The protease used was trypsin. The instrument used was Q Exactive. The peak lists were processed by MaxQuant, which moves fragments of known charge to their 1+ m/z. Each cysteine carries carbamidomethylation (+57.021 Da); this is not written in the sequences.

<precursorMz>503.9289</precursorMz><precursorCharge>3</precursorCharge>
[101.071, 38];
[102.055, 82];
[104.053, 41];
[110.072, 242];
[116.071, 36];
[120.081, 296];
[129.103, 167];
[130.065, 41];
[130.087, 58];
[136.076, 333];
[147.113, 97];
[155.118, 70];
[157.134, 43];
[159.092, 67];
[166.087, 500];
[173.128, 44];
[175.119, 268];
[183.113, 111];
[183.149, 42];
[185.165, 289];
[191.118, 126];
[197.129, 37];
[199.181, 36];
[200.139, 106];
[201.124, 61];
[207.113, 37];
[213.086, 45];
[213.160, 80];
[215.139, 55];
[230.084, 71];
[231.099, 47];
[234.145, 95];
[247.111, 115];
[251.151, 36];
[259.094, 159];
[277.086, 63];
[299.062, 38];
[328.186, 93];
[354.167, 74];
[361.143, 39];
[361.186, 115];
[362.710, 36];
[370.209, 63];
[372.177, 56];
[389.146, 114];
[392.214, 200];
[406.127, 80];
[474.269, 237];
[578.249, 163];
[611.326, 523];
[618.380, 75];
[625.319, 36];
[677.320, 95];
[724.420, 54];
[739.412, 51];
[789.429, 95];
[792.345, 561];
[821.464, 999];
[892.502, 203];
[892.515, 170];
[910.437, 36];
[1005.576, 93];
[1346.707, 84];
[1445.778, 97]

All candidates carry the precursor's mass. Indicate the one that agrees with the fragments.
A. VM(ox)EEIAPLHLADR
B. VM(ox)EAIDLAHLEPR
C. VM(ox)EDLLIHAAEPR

Option A: VM(ox)EEIAPLHLADR. Count of matched b and y ions: 10 for A, 2 for B and 2 for C.

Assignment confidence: 99%
Peak labels: imm(E) (102.055), imm(M) (104.053), imm(H) (110.072), y1 (175.119), b2-CH4SO (183.113), b2 (247.111), EEI-H2O internal (354.167), y3 (361.186), y6++ (362.710), EEI internal (372.177), M(ox)EE internal (406.127), y4 (474.269), y5 (611.326), b6-CH4SO (625.319), y6 (724.420), y7 (821.464), y8 (892.502), y9 (1005.576), y12-CH4SO (1346.707)